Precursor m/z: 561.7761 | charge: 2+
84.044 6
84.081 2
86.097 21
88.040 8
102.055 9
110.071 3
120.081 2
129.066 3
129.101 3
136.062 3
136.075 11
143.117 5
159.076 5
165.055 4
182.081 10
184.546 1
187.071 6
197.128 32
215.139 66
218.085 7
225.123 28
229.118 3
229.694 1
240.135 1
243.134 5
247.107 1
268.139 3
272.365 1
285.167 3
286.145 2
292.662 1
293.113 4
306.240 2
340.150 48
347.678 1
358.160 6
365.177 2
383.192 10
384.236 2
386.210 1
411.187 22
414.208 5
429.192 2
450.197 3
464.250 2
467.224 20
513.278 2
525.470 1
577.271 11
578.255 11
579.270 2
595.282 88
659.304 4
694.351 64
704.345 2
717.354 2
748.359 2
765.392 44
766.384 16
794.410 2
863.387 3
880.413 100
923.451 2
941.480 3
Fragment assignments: y1 182.081; y3 467.224; y4 595.282; y5 694.351; y5++ 347.678; y6 765.392; y7 880.413; b2 243.134; b3 358.160; b4 429.192; y2-H2O 293.113; y3-NH3 450.197; y4-H2O 577.271; y4-NH3 578.255; y6-NH3 748.359; y7-NH3 863.387; b2-H2O 225.123; b3-H2O 340.150; b4-H2O 411.187; b7-H2O 794.410; b8-H2O 923.451; a1 102.055; a2 215.139; DA-CO internal 159.076; DA internal 187.071; LD internal 229.118; QR internal 285.167; VQR internal 384.236; QRE internal 414.208; VQRE internal 513.278; Imm-E-H2O 84.044; Imm-L/I 86.097; Imm-D 88.040; Imm-Y 136.075
Proposed peptide: ELDAVQREY
Confidence: 0.99
Close rivals: n/a
Modifications: none | Formula: C48H75N13O18 | Monoisotopic mass: 1121.5353 Da | Error: +2.1 ppm | Intensity explained: 84% | Backbone bonds with an ion: 6 of 8 | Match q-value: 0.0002 | Precursor neutral mass: 1121.538 Da

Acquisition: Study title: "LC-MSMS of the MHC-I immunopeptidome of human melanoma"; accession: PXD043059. Sample from Homo sapiens. Sample conditions: extract: MHC class I immunoprecipitated peptides. Proteolytic digestion was not part of the sample preparation. MS/MS acquired on orbitrap.